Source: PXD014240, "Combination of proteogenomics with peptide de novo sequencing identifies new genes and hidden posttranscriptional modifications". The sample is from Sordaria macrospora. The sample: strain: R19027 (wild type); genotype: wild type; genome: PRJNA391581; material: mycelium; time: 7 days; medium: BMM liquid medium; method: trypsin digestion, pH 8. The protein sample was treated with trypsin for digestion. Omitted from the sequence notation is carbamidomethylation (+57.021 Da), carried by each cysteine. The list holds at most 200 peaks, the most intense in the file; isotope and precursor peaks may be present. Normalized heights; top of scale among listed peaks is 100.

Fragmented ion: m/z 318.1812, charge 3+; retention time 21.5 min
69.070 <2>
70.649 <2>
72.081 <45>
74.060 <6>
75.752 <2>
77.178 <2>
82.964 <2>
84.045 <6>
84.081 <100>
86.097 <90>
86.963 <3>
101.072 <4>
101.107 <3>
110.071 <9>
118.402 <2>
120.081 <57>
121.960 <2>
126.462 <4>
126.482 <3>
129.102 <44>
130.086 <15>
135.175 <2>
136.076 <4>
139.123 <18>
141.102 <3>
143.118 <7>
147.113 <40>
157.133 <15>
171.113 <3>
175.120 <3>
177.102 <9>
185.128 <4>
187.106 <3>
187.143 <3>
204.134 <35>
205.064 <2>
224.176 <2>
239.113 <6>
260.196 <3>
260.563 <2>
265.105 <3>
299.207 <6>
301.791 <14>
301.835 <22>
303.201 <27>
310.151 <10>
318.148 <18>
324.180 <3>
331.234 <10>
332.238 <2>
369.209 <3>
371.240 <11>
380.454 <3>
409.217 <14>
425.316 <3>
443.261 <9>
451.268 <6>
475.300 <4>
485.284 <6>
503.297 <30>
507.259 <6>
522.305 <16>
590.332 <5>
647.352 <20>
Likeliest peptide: KLGFGM[Oxidation]VGK, probability 99%
Error: +0.6 ppm
Intensity explained: 70%
Bond coverage: 6 of 8
Protein's organism: Sordaria macrospora
Measured neutral mass: 951.522 Da
Assignments:
mz,ion
84.081,Imm-K-17
86.097,Imm-L/I
120.081,Imm-F
72.081,Imm-V
129.102,y1-18
147.113,y1
204.134,y2
503.297,b5
303.201,y3
647.352,y7-64
130.086,y1-17
443.261,y5-64
143.118,internal LG-28
74.060,y1^2+
299.207,b3
485.284,b5-18
507.259,y5
590.332,y6-64
475.300,a5
101.107,a1
171.113,internal LG
187.106,y2-17
141.102,b3-18^2+
205.064,internal GM[Oxidation]
224.176,b2-18
Likely co-fragmented peptide: THAVLVAIK (3+), giving b2 239.113, y2 260.196, b3 310.151, y3 331.234, b4 409.217, b5 522.305